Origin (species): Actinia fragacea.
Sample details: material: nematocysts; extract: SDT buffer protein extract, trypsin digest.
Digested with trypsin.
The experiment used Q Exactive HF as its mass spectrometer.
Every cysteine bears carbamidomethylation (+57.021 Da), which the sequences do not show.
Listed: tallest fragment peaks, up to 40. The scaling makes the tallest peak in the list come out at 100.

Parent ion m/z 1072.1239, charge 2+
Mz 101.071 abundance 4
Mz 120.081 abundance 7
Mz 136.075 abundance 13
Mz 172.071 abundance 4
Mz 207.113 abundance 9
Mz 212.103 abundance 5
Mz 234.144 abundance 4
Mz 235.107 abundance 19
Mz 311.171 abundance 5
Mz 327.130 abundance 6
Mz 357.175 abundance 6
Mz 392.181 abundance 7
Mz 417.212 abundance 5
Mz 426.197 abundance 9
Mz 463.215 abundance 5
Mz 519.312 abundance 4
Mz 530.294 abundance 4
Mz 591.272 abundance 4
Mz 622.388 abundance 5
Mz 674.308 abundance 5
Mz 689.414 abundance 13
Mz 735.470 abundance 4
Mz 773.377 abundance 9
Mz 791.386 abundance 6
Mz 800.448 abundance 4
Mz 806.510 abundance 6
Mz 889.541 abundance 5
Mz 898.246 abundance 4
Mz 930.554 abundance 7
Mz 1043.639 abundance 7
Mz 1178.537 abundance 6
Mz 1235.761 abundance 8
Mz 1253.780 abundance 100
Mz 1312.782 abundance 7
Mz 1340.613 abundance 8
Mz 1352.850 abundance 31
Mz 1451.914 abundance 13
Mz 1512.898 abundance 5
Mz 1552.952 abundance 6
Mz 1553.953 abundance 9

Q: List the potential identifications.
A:
1. AYLDQTVVPILLQGLATLSK (almost certain)

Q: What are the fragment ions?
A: [(234.144, "y2"), (519.312, "y5"), (689.414, "y7"), (930.554, "y9"), (1043.639, "y10"), (1253.780, "y12"), (1352.850, "y13"), (1451.914, "y14"), (1552.952, "y15"), (235.107, "b2"), (463.215, "b4"), (591.272, "b5"), (791.386, "b7"), (800.448, "y8-NH3"), (1235.761, "y12-H2O"), (674.308, "b6-H2O"), (773.377, "b7-H2O"), (207.113, "a2"), (357.175, "LDQ internal"), (392.181, "YLD internal"), (622.388, "PILLQG internal"), (101.071, "imm. Q"), (136.075, "imm. Y"), (1553.953, "y15 isotope")]

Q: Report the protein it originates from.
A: Protein dpy-30 homolog (LOC116301309, A0A6P8II37, Actinia tenebrosa), residues 70 to 89.